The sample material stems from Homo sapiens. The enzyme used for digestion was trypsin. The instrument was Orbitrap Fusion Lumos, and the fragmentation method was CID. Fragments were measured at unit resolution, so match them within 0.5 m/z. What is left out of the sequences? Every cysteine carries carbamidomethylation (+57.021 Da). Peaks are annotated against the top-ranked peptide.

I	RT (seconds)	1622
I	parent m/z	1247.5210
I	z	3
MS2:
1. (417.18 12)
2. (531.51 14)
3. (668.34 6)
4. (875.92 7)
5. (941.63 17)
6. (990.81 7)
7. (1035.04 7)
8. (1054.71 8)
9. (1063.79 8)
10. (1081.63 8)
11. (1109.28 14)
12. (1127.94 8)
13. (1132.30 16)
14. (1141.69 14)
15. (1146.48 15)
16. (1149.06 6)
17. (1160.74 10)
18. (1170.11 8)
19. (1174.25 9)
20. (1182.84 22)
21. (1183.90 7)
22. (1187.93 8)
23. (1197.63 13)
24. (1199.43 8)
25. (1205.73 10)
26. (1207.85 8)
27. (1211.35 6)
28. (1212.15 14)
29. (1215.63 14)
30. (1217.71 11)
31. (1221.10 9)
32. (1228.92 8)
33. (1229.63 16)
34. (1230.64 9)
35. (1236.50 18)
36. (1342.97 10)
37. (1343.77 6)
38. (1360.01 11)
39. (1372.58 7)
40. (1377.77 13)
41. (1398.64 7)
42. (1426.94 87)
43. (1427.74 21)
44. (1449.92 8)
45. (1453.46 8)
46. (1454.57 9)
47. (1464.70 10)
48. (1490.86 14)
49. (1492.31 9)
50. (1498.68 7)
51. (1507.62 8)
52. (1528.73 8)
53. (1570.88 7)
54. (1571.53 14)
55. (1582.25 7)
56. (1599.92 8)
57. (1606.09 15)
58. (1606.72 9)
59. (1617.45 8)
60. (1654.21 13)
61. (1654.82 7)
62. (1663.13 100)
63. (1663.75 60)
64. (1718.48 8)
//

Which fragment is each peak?
531.51 y4
668.34 y5
941.63 y7
1054.71 y8
1081.63 y18 2+
1109.28 y28 3+
1132.30 y19 2+
1141.69 y9
1182.84 y20 2+
1207.85 b20 2+
1217.71 b10
1342.97 y22 2+
1377.77 b11
1426.94 y24 2+
1490.86 y25 2+
1570.88 y26 2+
1606.09 b27 2+
1663.13 y28 2+

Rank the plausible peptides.
CQQPSCQPACCTTSCCRPSSSVSLLCHPVCR, probability 0.99